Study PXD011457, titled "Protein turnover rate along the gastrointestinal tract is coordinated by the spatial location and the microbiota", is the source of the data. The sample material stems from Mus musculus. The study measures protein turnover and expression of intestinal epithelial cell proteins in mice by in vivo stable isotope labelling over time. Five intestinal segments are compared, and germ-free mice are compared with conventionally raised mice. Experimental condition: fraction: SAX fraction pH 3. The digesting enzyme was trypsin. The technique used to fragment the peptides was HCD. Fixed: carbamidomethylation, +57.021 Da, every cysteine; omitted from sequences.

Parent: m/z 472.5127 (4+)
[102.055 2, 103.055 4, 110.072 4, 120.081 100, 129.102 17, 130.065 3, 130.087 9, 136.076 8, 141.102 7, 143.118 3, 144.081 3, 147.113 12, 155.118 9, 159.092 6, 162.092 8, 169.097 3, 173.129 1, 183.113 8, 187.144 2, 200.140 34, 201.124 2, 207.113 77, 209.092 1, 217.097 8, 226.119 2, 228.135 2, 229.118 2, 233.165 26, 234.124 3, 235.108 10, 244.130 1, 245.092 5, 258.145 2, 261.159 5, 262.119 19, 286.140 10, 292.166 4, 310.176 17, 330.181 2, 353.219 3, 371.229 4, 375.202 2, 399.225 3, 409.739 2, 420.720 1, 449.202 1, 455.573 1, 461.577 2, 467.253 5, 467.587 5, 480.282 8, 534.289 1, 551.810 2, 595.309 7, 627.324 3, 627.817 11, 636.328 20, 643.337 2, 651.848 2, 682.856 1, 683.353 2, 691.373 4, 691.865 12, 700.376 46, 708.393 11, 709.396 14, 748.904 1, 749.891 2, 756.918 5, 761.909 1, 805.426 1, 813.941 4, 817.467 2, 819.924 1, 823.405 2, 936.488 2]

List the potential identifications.
LFNIPAERETRLWNK
Est. probability: 99%
Alternative assignments: -

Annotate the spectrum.
147.113: y1, 817.467: y6, 551.810: y8²⁺, 651.848: y10²⁺, 700.376: y11²⁺, 467.253: y11³⁺, 756.918: y12²⁺, 261.159: b2, 375.202: b3, 813.941: b13²⁺, 129.102: y1-H2O, 130.087: y1-NH3, 244.130: y2-NH3, 643.337: y10-NH3²⁺, 691.373: y11-H2O²⁺, 691.865: y11-NH3²⁺, 805.426: b13-NH3²⁺, 233.165: a2, 102.055: E immonium, 120.081: F immonium, 159.092: W immonium, 467.587: y11³⁺ isotope

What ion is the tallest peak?
Peak at m/z 120.081, assigned F immonium: the immonium ion of phenylalanine.

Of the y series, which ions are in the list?
y1, y6, y8, y10, y11 and y12.